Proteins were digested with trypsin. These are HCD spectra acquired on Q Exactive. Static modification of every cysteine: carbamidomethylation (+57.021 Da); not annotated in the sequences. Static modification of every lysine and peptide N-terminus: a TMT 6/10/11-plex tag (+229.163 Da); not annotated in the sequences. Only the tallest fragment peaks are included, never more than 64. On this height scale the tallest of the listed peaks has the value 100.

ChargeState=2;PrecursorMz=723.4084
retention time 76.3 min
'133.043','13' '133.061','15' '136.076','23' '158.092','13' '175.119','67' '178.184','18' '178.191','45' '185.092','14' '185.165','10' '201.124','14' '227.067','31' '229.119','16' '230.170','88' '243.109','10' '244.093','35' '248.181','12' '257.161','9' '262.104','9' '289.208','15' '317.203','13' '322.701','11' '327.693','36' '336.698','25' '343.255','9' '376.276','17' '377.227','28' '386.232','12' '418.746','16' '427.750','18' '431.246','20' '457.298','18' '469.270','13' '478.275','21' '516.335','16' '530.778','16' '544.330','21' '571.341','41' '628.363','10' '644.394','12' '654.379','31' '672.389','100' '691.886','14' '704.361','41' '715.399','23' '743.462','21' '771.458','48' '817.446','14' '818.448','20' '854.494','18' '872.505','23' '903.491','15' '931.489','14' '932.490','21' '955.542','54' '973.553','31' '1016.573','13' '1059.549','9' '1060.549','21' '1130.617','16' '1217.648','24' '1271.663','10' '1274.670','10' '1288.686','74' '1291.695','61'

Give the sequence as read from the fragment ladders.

Precursor (2+) at m/z 723.4084: neutral mass 1444.802 Da.

b series read N-terminus first; origin at a proton (1.007):
b1 317.203: +316.196 = S with the terminal +229.16
b2 431.246: +114.043 = N
b3 544.330: +113.084 = L/I
b4 704.361: +160.031 = C(+57.02)
b5 817.446: +113.085 = L/I
b6 931.489: +114.043 = N
b7 1059.549: +128.060 = Q
From the final b ion to the full peptide (MH+, water subtracted): 368.25 = a gap, not read here

Together the steps give SNLCLNQ[368.25 Da], with each open stretch written as its mass. Mass does not tell L from I, so L stands for either.

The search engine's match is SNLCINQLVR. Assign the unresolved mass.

368.25 = LVR (calculated 368.254)
Peptide mass: 1444.802 Da (calculated).

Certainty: 99%
Identified fragments: y(1) = 175.119 | b(1) = 317.203 | b(2) = 431.246 | b(3) = 544.330 | b(4) = 704.361 | b(5) = 817.446 | b(6) = 931.489 | b(7) = 1059.549 | y(1)-NH3 = 158.092 | y(2)-NH3 = 257.161 | a(1) = 289.208 | a(3) = 516.335 | a(6) = 903.491 | Imm-C(cam) = 133.043 | tag ion = 230.170